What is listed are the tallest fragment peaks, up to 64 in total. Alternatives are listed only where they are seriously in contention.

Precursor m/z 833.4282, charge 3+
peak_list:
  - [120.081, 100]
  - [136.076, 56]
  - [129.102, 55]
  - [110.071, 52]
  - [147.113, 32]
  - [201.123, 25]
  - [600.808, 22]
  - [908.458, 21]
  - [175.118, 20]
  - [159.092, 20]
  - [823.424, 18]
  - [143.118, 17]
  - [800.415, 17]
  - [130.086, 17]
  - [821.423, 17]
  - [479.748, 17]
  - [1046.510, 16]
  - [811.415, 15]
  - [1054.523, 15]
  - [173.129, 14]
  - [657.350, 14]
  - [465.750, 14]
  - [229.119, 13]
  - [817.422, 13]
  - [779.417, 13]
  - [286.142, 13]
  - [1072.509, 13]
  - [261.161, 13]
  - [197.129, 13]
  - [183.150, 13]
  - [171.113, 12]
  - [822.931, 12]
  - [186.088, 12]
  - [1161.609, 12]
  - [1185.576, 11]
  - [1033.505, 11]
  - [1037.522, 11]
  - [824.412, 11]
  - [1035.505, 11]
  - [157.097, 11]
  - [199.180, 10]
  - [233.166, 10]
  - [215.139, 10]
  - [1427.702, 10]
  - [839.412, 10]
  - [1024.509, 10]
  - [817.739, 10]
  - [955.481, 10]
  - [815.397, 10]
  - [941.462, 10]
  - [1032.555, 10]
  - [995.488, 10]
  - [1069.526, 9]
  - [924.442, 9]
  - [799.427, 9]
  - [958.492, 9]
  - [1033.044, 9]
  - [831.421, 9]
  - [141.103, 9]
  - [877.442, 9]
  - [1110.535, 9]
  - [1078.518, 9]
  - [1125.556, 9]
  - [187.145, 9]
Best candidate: GRVLHEEHIELLMEEFEFLK
Reliability: almost certain
Modified residues: none; Molecular formula: C114H176N28O33S; Calculated monoisotopic mass: 2497.2675 Da; Matched intensity: 44%; Bonds covered: 10 of 19; Protein match: Biliverdin reductase A (Blvra, Q9CY64); Residues whose order the peaks leave open: G1-E7, F16-E17, F18-L19
Peak labels:
120.08,imm. F
129.10,y1-H2O
110.07,imm. H
147.11,y1
600.81,b10^2
908.46,b15^2
130.09,y1-NH3
821.42,b7
479.75,b8^2
1046.51,b17^2
1054.52,b9-NH3
657.35,b11^2
779.42,b13^2
1072.51,y8
1185.58,y9
1037.52,b17-H2O^2
1427.70,y11
941.46,y7
924.44,y7-NH3
958.49,b8

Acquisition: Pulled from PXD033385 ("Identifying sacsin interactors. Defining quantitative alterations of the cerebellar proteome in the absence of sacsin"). Species listed for the study: Homo sapiens and Mus musculus. Sample conditions: strain: C57BL/6; material: cerebellum; genotype: Sacs knockout; extract: whole tissue lysate (8 M urea); method: Orbitrap Exploris 480. enzyme=trypsin. The fragments were produced by HCD.